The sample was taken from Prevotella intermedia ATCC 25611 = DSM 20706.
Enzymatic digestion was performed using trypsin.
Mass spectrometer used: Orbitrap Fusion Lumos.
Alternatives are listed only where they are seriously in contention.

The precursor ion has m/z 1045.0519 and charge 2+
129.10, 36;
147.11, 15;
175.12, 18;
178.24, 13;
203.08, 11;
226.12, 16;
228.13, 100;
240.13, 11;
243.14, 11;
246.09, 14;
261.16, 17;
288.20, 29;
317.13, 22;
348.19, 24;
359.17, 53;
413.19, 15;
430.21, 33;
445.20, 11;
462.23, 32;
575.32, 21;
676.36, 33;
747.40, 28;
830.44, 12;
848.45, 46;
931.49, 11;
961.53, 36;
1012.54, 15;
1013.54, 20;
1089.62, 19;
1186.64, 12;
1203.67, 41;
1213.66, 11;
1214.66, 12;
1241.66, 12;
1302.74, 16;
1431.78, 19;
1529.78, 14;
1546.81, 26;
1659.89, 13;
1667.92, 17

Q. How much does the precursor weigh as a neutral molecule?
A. 2088.089 Da = 2 × (m/z − 1.00728).

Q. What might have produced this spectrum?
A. LNMALDEVNKLTATLNSNK
How sure: confident, 99%
Other candidates: none

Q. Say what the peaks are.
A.
m/z 228.13: b2
m/z 359.17: b3
m/z 848.45: y8
m/z 1203.67: y11
m/z 961.53: y9
m/z 129.10: y1-H2O
m/z 676.36: y6
m/z 430.21: b4
m/z 462.23: y4
m/z 747.40: y7
m/z 1546.81: y14
m/z 348.19: y3
m/z 317.13: int. NMA
m/z 575.32: y5
m/z 1089.62: y10
m/z 1431.78: y13
m/z 261.16: y2
m/z 1302.74: y12
m/z 147.11: y1
m/z 413.19: b4-NH3
m/z 246.09: int. NM
m/z 1529.78: y14-NH3
m/z 1659.89: y15
m/z 1186.64: y11-NH3
m/z 1214.66: a11 iso1
m/z 1241.66: b11
m/z 830.44: y15++
m/z 1213.66: a11
m/z 243.14: y2-H2O
m/z 931.49: y17++
m/z 203.08: int. MA
m/z 445.20: y4-NH3

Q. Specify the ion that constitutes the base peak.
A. The ion at m/z 228.13 is b2, corresponding to the first 2 residues (LN), charge 1+.

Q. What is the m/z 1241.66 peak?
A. m/z 1241.66 is assigned as b11, that is, the first 11 residues (LNMALDEVNKL), charge 1+.

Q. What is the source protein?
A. MCE family protein (CTM58_01165, A0A2G9IFW0), residues 260 to 278 (not unique: other genes encoding it, 9).

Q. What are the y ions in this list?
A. y1, y2, y3, y4, y5, y6, y7, y8, y9, y10, y11, y12, y13, y14, y15 and y17.